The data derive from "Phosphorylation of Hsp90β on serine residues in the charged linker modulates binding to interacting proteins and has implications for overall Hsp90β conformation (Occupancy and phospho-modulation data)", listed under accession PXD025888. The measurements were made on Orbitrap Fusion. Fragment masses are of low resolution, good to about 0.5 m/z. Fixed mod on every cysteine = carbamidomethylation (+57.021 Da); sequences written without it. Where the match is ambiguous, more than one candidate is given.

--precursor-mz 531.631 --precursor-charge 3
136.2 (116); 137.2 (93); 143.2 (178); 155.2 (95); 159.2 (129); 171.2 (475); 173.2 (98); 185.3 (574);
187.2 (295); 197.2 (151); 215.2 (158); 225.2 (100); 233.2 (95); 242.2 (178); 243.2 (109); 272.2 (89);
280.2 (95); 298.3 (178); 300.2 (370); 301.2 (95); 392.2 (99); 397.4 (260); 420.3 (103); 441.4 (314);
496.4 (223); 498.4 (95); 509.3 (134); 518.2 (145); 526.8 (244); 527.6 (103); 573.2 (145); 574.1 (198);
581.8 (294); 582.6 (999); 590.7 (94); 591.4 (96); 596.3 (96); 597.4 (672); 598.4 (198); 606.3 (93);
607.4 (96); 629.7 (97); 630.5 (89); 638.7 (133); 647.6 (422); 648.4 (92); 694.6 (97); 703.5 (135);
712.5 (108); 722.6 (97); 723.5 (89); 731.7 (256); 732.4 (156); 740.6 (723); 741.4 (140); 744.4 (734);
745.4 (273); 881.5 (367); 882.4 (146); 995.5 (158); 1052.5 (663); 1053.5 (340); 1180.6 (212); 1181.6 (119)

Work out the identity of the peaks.
185.3 y1, 298.3 y2, 397.4 y3, 496.4 y4, 597.4 y5, 744.4 y6, 881.5 y7, 441.4 y7(2+), 995.5 y8, 498.4 y8(2+), 1052.5 y9, 526.8 y9(2+), 1180.6 y10, 647.6 y11(2+), 740.6 y13(2+), 171.2 b2, 300.2 b3, 280.2 y2-18, 143.2 a2, 272.2 a3, 745.4 y6 iso1, 882.4 y7 iso1, 1053.5 y9 iso1, 1181.6 y10 iso1

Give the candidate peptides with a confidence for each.
LGELQGNHFTVVLR(+10.01)
Estimated probability: 0.99

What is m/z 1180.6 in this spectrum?
The ion at m/z 1180.6 is y10, corresponding to the last 10 residues (QGNHFTVVLR), charge 1+.

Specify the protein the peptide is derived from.
Pseudouridylate synthase 7 homolog (PUS7, Q96PZ0), residues 337 to 350.

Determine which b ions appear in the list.
b2 and b3.